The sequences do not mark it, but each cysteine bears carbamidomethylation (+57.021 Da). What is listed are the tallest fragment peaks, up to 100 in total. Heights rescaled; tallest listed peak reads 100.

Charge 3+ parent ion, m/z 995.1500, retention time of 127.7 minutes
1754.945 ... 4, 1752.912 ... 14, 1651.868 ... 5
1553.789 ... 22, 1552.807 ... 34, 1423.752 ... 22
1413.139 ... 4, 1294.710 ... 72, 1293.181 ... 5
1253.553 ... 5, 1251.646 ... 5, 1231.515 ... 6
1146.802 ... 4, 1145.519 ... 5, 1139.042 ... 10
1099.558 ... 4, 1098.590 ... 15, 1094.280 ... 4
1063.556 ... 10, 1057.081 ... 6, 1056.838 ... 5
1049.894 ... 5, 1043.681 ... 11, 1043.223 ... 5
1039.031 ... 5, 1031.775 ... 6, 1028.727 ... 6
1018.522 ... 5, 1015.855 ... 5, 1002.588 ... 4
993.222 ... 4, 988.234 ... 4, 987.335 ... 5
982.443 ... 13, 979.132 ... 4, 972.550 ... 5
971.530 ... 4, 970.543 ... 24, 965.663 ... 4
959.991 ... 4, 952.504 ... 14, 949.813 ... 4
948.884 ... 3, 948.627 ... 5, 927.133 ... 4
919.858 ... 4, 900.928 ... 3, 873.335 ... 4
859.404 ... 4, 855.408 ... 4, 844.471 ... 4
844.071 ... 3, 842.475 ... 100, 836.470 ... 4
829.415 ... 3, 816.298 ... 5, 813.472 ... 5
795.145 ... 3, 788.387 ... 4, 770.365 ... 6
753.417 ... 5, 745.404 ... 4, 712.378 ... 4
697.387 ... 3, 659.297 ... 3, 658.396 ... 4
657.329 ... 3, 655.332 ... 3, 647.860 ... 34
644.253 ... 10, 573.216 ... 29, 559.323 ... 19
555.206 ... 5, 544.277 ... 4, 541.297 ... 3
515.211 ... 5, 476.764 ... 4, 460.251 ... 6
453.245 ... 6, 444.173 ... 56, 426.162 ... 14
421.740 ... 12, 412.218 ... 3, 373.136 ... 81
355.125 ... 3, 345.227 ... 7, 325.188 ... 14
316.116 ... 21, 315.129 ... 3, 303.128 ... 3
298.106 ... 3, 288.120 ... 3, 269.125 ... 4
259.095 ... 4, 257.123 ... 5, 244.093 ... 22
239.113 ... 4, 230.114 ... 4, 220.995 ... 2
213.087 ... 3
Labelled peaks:
ion	m/z
y3	345.23
y4	460.25
y5	559.32
y6	658.40
y8	842.48
y8^2	421.74
y9	970.54
y10	1098.59
y12	1294.71
y12^2	647.86
y13	1423.75
y13^2	712.38
y14	1552.81
y15	1651.87
y16	1752.91
b3	316.12
b4	373.14
b5	444.17
b6	573.22
b7	644.25
b9	816.30
b13	1231.52
y9-18^2	476.76
b3-18	298.11
b4-18	355.13
b5-18	426.16
b6-18	555.21
a3	288.12
int TQ	230.11
int ADG	244.09
int QQ	257.12
int EE	259.10
int ADGA	315.13
int PVQ	325.19
int QPSV	412.22
int PVQQ	453.25
Suggested sequence: (+42.01)-SADGAEADGSTQVTVEEPVQQPSVVDRVA, 99%
Modified residues: acetylation on the N-terminus
Formula: C123H199N35O51
Precursor error: +7.6 ppm
Explained intensity: 67%
Cleavages seen: 18 of 28
Protein's organism: Homo sapiens
Precursor neutral mass: 2982.428 Da
Residues whose order the peaks leave open: S1-D3, D8-G9, S10-V13, P18-V19, P22-S23, R27-A29

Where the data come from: Biological source: Homo sapiens. For these spectra the fragmentation method was HCD.